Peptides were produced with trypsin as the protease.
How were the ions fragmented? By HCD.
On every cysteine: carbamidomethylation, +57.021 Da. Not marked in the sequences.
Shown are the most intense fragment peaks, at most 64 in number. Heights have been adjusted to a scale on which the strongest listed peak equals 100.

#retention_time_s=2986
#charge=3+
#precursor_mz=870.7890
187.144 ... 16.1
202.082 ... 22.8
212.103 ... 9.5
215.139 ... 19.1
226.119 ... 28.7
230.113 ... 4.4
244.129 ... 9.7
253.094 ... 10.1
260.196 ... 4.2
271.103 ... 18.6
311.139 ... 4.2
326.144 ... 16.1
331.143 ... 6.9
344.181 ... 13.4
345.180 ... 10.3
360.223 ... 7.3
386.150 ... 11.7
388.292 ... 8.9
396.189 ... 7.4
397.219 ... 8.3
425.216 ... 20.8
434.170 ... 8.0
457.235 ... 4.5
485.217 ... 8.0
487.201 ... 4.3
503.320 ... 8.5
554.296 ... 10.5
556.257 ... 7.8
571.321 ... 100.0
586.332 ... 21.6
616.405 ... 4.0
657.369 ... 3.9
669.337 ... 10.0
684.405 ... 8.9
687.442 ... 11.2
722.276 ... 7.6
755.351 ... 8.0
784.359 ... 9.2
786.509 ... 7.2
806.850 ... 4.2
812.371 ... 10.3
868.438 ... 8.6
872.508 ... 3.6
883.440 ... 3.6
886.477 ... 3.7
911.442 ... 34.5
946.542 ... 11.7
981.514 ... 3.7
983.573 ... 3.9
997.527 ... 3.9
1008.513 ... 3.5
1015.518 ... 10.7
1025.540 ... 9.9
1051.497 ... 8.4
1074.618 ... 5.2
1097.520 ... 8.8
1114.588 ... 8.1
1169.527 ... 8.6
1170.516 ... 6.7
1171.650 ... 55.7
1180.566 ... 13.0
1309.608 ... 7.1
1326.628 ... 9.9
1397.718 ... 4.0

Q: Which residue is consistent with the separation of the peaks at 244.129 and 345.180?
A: They sit 101.051 apart, and that matches threonine (T) (residue mass 101.048).

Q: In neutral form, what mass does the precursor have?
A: Taking the proton mass 1.00728 off the m/z and then multiplying by 3 gives 2609.345 Da.

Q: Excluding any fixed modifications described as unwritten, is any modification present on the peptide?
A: Yes, the peptide bears carbamylation on the N-terminus.

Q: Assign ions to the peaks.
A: [(260.196, "y2"), (388.292, "y3"), (503.320, "y4"), (616.405, "y5"), (687.442, "y6"), (786.509, "y7"), (946.542, "y8"), (1171.650, "y10"), (586.332, "y10^2+"), (244.129, "b2"), (345.180, "b3"), (755.351, "b6"), (812.371, "b7"), (911.442, "b8"), (1097.520, "b9"), (1326.628, "b11"), (226.119, "b2-18"), (487.201, "b4-18"), (1180.566, "b10-18"), (1309.608, "b11-17"), (331.143, "internal CVA"), (386.150, "internal PQC"), (485.217, "internal PQCV"), (556.257, "internal PQCVA"), (669.337, "internal PQCVAI")]

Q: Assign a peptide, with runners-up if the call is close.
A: (+43.01)-SITCIHGVWTQLPQCVAIDKLK, 99%

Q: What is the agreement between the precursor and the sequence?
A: Since the calculated m/z is 870.7892, the error works out to -0.2 ppm.

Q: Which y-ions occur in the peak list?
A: y2, y3, y4, y5, y6, y7, y8 and y10.

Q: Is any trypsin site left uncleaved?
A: 1, namely after K20.

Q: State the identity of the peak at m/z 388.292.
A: Ion y3 is the peak at m/z 388.292: the last 3 residues (KLK), charge 1+.